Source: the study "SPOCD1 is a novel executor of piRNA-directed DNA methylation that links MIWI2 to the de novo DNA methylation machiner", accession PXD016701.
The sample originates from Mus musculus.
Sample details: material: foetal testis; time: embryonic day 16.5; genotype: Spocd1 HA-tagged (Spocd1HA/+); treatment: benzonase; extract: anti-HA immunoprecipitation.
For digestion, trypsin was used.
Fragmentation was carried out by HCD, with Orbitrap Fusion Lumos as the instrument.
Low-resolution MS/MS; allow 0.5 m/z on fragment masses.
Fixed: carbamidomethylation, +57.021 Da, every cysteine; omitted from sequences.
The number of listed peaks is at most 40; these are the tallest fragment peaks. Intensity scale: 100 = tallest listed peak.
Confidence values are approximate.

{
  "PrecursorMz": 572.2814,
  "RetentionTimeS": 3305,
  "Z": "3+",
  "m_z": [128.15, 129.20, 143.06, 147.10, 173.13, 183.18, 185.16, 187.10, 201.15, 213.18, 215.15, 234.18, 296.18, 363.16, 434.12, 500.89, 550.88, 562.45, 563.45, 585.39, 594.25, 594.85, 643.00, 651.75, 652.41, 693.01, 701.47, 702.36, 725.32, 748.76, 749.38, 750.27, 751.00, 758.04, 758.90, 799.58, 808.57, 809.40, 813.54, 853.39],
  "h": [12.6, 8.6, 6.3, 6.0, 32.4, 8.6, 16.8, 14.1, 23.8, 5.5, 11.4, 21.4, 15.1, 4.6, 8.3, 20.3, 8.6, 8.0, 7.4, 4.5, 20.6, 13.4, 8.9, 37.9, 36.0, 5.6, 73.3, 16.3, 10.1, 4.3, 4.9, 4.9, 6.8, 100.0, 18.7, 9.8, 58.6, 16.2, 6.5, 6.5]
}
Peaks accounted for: 758.04 y13++; 701.47 y12++; 808.57 y14++; 651.75 y11++; 173.13 a2; 201.15 b2; 234.18 y2; 594.25 y10++; 296.18 b3-H2O; 725.32 y6; 799.58 y14-H2O++; 643.00 y11-H2O++; 183.18 b2-H2O; 550.88 y9++; 434.12 y4; 562.45 y5; 853.39 y7; 147.10 y1; 363.16 y3; 585.39 y10-H2O++
Candidate: VTLVDSSCKYQAESK
Match confidence: 99%
PTMs: only the fixed ones
Chemical formula: C72H119N19O27S
Matched intensity: 66%
Bond coverage: 13 of 14
Protein match: Melanoma-associated antigen B4 (Mageb4, A2A9R3)
Precursor neutral mass: 1713.822 Da